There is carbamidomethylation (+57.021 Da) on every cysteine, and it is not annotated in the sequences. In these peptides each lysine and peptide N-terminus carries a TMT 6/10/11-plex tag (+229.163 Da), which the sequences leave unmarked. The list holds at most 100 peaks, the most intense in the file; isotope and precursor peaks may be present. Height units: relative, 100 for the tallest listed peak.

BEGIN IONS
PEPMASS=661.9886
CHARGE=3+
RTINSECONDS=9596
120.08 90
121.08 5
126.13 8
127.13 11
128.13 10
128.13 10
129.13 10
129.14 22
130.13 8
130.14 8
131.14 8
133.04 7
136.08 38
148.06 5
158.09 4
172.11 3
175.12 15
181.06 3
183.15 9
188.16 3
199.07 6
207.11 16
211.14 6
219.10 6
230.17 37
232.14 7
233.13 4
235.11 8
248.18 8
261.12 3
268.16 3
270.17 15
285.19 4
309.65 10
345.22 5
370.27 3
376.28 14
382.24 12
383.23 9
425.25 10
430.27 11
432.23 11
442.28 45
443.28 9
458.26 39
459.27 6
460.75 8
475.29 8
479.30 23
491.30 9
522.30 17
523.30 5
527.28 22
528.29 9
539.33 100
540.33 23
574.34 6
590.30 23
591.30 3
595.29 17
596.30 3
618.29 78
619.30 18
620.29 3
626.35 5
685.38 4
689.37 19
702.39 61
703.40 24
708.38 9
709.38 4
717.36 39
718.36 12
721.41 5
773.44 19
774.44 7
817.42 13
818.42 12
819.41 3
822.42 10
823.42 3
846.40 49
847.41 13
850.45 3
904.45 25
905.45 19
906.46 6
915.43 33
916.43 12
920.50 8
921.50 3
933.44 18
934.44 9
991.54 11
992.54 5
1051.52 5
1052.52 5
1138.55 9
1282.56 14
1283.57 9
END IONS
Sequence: PMCVESFSDYPPLGR
Posterior probability: 99%
PTMs: only the fixed ones | Monoisotopic mass: 1982.9433 Da | Intensity explained: 79% | Cleavages seen: 13 of 14 | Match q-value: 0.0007 | Order not fixed by the main ion series: P1-M2
Marked peaks:
m/z 120.08: imm(F)
m/z 121.08: imm(F) M+1
m/z 126.13: reporter ion
m/z 127.13: reporter ion
m/z 128.13: reporter ion
m/z 128.13: reporter ion
m/z 129.13: reporter ion
m/z 129.14: reporter ion
m/z 130.13: reporter ion
m/z 130.14: reporter ion
m/z 131.14: reporter ion
m/z 133.04: imm(C(cam))
m/z 136.08: imm(Y)
m/z 158.09: y1-17
m/z 175.12: y1
m/z 183.15: internal PL-28
m/z 207.11: internal SF-28
m/z 211.14: internal PL
m/z 230.17: whole tag
m/z 232.14: y2
m/z 233.13: internal YP-28
m/z 235.11: internal SF
m/z 261.12: internal YP
m/z 268.16: internal PLG
m/z 270.17: y5^2
m/z 345.22: y3
m/z 425.25: y4-17
m/z 430.27: a2
m/z 442.28: y4
m/z 443.28: y4 M+1
m/z 458.26: b2
m/z 459.27: b2 M+1
m/z 522.30: y5-17
m/z 523.30: y5-17 M+1
m/z 539.33: y5
m/z 540.33: y5 M+1
m/z 590.30: a3
m/z 591.30: a3 M+1
m/z 618.29: b3
m/z 619.30: b3 M+1
m/z 689.37: a4
m/z 702.39: y6
m/z 703.40: y6 M+1
m/z 717.36: b4
m/z 718.36: b4 M+1
m/z 817.42: y7
m/z 846.40: b5
m/z 847.41: b5 M+1
m/z 904.45: y8
m/z 905.45: y8 M+1
m/z 906.46: y8 M+2
m/z 915.43: b6-18
m/z 916.43: b6-18 M+1
m/z 933.44: b6
m/z 934.44: b6 M+1
m/z 1051.52: y9
m/z 1052.52: y9 M+1
m/z 1138.55: y10
m/z 1282.56: b9
m/z 1283.57: b9 M+1

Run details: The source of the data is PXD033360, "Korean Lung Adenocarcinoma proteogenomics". This sample is of Homo sapiens origin. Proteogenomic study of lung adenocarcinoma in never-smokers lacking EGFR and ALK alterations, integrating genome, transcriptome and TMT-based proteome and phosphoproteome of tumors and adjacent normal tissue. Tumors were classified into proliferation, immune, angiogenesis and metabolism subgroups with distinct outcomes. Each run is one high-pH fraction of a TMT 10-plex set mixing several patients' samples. The digesting enzyme was trypsin. Spectra were recorded on Q Exactive using HCD fragmentation.